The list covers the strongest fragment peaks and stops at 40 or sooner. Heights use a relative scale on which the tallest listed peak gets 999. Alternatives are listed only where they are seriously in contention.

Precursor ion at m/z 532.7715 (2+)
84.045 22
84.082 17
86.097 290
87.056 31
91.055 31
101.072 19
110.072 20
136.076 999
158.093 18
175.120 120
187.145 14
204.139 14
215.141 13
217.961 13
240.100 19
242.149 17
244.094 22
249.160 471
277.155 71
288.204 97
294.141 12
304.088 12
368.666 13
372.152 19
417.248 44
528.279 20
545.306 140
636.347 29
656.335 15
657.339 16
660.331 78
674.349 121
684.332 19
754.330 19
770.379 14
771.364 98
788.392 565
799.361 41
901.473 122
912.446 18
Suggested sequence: YLNEQEIR
Estimated probability: 0.99
Mods: none; Elemental formula: C46H73N13O16; Monoisotopic mass: 1063.5298 Da; Error: -1.3 ppm; Matched intensity: 89%; Backbone bonds with an ion: 7 of 7; Protein: Isopentenyl-diphosphate delta-isomerase IDI1 (IDI1, I1RZ92); Residues: 244-251; Measured neutral mass: 1063.528 Da; Residues the ladder does not order: none
Peak labels:
immonium E-18: 84.045
immonium L/I: 86.097
immonium N: 87.056
immonium Q: 101.072
immonium Y: 136.076
y1-17: 158.093
y1: 175.120
int. NE: 244.094
a2: 249.160
b2: 277.155
y2: 288.204
int. NEQ: 372.152
y3: 417.248
y4-17: 528.279
y4: 545.306
y5-18: 656.335
y5: 674.349
y6-18: 770.379
y6-17: 771.364
y6: 788.392
y7: 901.473

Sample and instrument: Origin (species): Fusarium graminearum. Sample details: extract: stress granule-enriched fraction. The proteins underwent trypsin digestion. Mass spectrometer used: Q Exactive.